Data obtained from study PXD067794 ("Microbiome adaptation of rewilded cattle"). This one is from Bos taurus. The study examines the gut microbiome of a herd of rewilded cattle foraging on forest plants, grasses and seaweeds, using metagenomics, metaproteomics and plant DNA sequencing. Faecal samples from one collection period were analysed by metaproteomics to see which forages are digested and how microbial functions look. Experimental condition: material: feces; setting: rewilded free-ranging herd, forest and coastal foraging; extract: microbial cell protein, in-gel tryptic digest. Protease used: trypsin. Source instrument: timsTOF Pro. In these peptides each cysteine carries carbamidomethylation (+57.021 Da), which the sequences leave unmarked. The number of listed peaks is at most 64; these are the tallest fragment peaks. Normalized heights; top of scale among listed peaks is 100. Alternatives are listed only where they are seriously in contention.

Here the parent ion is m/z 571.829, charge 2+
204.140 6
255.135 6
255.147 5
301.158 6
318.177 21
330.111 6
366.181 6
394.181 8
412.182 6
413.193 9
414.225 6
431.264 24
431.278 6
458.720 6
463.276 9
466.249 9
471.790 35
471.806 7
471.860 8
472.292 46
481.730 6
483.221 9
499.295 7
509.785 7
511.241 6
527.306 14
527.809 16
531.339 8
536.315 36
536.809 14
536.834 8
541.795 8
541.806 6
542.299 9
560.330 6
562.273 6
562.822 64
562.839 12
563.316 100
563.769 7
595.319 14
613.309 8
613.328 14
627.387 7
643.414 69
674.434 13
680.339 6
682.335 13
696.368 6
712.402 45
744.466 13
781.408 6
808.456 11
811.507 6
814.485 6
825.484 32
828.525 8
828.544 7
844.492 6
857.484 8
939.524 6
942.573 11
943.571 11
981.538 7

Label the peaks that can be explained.
y3 318.177, y4 431.264, y6 643.414, y8 828.525, y9 942.573, y9^2 471.790, y10^2 536.315, b6 613.328, b7 712.402, b8 825.484, b9 939.524, y8-NH3 811.507, y9-NH3^2 463.276, y10-H2O^2 527.306, b5-NH3 483.221, b6-H2O 595.319, b8-NH3 808.456, parent-H2O^2 562.822, parent-NH3^2 563.316, y10-H2O^2 iso1 527.809, y9 iso1 943.571

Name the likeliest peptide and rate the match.
1. AENGKLVINGK | confident

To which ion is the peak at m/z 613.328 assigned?
Identity of m/z 613.328: b6 - the first 6 residues (AENGKL), charge 1+.

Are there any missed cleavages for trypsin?
It contains 1, located after K5.